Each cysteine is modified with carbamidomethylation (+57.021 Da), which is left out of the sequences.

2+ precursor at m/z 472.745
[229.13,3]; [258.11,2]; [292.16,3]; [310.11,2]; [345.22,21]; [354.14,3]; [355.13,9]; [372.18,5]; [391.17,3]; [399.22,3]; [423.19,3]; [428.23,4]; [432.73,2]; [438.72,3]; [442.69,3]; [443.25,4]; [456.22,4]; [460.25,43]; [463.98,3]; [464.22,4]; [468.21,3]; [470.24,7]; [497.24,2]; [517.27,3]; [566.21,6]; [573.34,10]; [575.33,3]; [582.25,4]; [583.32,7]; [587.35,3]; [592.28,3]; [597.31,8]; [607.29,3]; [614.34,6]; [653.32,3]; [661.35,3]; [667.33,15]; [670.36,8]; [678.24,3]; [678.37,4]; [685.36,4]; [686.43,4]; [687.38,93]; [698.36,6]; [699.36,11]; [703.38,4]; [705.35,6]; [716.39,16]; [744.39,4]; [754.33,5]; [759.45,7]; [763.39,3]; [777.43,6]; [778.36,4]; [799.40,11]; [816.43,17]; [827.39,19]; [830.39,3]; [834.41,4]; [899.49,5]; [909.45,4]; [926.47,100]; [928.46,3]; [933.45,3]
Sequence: QENLDAVR (confidence 99%)
Chemical formula: C38H65N13O15; Monoisotopic mass: 943.4723 Da; Bond coverage: 5 of 7; Neutral mass: 943.475 Da; Order taken from the database: A6-R8
Matched peaks:
mz,ion
258.11,b_2
345.22,y_3
354.14,b_3-H2O
355.13,b_3-NH3
460.25,y_4
468.21,b_4-NH3
573.34,y_5
582.25,b_5-H2O
670.36,y_6-NH3
687.38,y_6
799.40,y_7-NH3
816.43,y_7

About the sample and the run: This one is from Phytophthora nicotianae. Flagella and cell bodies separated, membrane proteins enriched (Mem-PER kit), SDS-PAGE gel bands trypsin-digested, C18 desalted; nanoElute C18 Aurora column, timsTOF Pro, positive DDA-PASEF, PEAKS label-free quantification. The sample: material: zoospore flagella membrane fraction; time: zoospore stage; medium: V8 liquid medium, then 2% water agar for 7 days, zoospores released in water; extract: membrane-enriched (Mem-PER), SDS-PAGE gel band in-gel tryptic digest. Proteins were subjected to digestion with trypsin. Run on timsTOF Pro.